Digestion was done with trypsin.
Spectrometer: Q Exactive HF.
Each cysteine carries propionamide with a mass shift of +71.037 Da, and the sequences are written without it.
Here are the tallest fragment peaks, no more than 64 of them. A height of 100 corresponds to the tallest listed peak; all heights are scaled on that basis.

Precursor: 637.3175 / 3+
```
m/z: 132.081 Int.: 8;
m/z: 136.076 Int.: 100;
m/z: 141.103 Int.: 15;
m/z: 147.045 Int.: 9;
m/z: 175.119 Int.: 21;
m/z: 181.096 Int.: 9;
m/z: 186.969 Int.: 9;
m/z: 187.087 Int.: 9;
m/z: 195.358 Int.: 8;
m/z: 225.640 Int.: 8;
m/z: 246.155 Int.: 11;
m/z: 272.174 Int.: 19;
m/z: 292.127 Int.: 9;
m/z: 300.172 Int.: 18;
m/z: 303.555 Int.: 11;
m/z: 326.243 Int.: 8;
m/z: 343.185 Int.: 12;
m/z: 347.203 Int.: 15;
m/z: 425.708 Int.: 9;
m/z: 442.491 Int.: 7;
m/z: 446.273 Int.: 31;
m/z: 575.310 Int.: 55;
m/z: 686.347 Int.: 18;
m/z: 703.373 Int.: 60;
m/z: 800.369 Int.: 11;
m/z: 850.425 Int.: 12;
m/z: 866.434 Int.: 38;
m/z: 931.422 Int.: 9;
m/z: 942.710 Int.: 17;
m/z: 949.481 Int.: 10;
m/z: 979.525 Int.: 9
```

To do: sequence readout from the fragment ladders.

Precursor m/z = 637.3175, charge = 3+, neutral mass = 1908.931 Da.

y ions in order from the C-terminus, measured from water plus a proton (19.018):
y1 175.119: +156.101 = R
y2 246.155: +71.036 = A
y3 347.203: +101.048 = T
y4 446.273: +99.070 = V
y5 575.310: +129.037 = E
y6 703.373: +128.063 = Q
y7 866.434: +163.061 = Y
y8 979.525: +113.091 = L/I
Difference between MH+ and the last y ion: 930.41 = a gap, left open

b ladder (N-terminus first), start = proton (1.007):
b2 300.172: +299.165 = a gap (could be L/I + W, in either order)
b? 800.369: +500.197 = a gap, left open
b? 931.422: +131.053 = M

Putting the steps together: [299.165][500.197]MLYQEVTAR. This is not a full sequence. Read L as L or I.

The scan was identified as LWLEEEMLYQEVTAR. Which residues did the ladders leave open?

299.165: LW, 299.163 by calculation
500.197: LEEE, 500.212 by calculation
The peptide's calculated mass is 1908.929 Da.

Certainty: confident
Peak identities:
  136.08 imm Y
  703.37 y6
  575.31 y5
  866.43 y7
  446.27 y4
  175.12 y1
  272.17 a2
  300.17 b2
  686.35 y6-NH3
  347.20 y3
  343.19 y6-H2O^2
  246.16 y2
  800.37 b6
  292.13 int. YQ
  979.53 y8
  931.42 b7